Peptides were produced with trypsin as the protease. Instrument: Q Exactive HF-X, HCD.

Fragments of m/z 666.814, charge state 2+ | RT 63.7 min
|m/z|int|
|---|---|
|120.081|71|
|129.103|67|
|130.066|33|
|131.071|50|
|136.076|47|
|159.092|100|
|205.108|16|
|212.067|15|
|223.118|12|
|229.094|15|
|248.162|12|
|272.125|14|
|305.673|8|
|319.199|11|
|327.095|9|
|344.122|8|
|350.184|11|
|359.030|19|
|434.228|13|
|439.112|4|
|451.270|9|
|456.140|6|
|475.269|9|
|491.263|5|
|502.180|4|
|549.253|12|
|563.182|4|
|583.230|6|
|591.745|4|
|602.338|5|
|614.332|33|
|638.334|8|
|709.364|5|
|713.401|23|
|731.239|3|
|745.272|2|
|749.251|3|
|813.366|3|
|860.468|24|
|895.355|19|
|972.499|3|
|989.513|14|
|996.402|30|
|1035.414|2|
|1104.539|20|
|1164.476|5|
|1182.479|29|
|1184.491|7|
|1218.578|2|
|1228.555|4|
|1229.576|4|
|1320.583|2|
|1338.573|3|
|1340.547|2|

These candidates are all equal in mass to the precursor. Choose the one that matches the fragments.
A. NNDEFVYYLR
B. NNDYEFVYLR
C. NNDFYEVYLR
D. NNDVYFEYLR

NNDEFVYYLR, choice A. b and y ions matched in the spectrum: 9 for A, 6 for B, 6 for C and 6 for D.

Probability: 99%
Matched peaks: 451.27 -> y3, 614.33 -> y4, 713.40 -> y5, 860.47 -> y6, 989.51 -> y7, 1104.54 -> y8, 1218.58 -> y9, 229.09 -> b2, 344.12 -> b3, 212.07 -> b2-NH3, 327.10 -> b3-NH3, 456.14 -> b4-NH3, 120.08 -> F immonium, 136.08 -> Y immonium